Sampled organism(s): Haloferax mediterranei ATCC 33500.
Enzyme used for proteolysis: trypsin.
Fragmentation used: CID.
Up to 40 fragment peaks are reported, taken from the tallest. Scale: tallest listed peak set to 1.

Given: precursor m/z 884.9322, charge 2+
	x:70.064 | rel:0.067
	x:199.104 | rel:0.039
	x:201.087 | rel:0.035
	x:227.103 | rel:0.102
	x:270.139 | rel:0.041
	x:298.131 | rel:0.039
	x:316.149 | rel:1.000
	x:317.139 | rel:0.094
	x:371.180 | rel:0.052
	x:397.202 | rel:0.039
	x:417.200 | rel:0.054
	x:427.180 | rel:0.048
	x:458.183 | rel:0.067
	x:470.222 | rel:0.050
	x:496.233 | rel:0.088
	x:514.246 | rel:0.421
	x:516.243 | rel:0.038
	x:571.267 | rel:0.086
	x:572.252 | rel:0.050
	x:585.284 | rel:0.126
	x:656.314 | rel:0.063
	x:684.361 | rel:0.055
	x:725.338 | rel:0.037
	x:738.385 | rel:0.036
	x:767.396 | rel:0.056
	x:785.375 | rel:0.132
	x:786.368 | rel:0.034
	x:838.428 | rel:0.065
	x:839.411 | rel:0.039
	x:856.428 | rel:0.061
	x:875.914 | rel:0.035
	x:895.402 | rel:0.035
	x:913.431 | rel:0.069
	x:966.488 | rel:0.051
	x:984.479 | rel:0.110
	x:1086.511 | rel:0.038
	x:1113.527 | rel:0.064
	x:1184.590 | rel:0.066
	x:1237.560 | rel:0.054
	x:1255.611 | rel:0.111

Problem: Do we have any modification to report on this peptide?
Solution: Nope.

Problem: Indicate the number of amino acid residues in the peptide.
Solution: The peptide has 18 residues.

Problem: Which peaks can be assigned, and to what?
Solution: immonium P at 70.064, y2-H2O at 201.087, int(PE) at 227.103, y3 at 316.149, y4 at 417.200, int(EQAE) at 458.183, y5-H2O at 496.233, y5 at 514.246, b5 at 571.267, y6 at 585.284, y7 at 656.314, b6 at 684.361, b7-H2O at 767.396, y8 at 785.375, b8-H2O at 838.428, b8-NH3 at 839.411, b8 at 856.428, precursor-H2O^2 at 875.914, y10-H2O at 895.402, y10 at 913.431, b10-H2O at 966.488, y11 at 984.479, b11 at 1113.527, b12 at 1184.590, b13 at 1255.611

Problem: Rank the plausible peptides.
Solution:
1. IEQAELTAGAEAAPTPEA, probability 99%